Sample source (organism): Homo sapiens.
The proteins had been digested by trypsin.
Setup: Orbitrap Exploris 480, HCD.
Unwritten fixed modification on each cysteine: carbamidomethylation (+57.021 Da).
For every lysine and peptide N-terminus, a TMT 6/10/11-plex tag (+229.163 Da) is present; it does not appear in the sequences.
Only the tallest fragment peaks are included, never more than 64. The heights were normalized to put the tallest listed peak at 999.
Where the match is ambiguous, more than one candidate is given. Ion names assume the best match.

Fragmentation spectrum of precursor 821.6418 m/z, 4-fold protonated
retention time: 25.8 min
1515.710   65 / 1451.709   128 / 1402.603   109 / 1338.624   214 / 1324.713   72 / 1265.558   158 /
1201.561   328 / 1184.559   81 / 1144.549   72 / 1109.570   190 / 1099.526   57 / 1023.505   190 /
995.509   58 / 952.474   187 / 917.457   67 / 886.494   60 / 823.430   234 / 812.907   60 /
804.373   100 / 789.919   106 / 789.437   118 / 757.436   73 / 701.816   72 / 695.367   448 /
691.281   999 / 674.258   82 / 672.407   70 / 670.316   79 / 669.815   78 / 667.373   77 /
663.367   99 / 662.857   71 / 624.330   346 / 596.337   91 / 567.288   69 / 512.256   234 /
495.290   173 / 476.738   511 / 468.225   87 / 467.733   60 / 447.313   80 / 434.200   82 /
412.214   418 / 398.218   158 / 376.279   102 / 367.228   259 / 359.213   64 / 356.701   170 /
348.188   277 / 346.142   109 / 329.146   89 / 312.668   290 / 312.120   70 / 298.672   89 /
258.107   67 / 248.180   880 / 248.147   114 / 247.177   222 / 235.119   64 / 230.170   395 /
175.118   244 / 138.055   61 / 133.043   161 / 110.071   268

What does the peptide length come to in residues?
Number of residues: 28.

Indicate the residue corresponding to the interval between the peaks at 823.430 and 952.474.
With a residue mass of 129.043, glutamate (E) matches the gap of 129.044.

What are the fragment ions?
110.071,imm. H
133.043,imm. C(cam)
175.118,y1
230.170,tag ion
248.147,b2²⁺
258.107,internal QE
312.668,b3²⁺
329.146,internal QEA
346.142,y6²⁺
348.188,b4²⁺
367.228,b1
412.214,b5²⁺
434.200,y4
467.733,b6-H2O²⁺
468.225,b6-NH3²⁺
476.738,b6²⁺
495.290,b2
512.256,b7²⁺
596.337,a3
624.330,b3
667.373,a4
669.815,y13-CH4SO²⁺
670.316,y13-CH4SO²⁺ iso1
674.258,y6-NH3
691.281,y6
695.367,b4
701.816,y13²⁺
804.373,y7
823.430,b5
917.457,y8
952.474,b6
995.509,a7
1023.505,b7
1201.561,y12-CH4SO
1265.558,y12
1338.624,y13-CH4SO
1402.603,y13
1451.709,y14-CH4SO
1515.710,y14

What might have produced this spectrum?
HQEAQEACSSQGLILHGSGM(ox)LLPCGSDR, 99%

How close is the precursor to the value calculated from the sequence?
Taking 821.6418 as the calculated m/z, the error equals -0.1 ppm.

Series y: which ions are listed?
y1, y4, y6, y7, y8, y12, y13 and y14.

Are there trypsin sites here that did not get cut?
Missed sites: 0.